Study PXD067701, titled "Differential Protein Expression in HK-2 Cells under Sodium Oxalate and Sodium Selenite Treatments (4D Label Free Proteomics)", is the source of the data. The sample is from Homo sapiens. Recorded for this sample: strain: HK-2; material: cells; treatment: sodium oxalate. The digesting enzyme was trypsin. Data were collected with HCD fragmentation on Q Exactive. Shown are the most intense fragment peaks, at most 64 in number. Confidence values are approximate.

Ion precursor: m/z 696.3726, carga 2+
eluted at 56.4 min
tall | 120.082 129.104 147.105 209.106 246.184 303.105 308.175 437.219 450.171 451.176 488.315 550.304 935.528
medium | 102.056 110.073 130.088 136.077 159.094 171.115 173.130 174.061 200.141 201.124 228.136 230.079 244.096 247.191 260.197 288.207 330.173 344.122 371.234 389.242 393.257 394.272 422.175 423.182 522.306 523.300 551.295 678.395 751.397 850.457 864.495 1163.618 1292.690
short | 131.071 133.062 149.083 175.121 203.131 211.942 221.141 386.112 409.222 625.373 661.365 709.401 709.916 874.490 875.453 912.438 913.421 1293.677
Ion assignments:
  751.397 y6
  864.495 y7
  935.528 y8
  230.079 b2
  344.122 b3
  129.104 y1-H2O
  130.088 y1-NH3
  102.056 imm(E)
  120.082 imm(F)
Suggested sequence: NDNIAIFTEVQK
Chance of being right: 0.70
Measured neutral mass: 1390.731 Da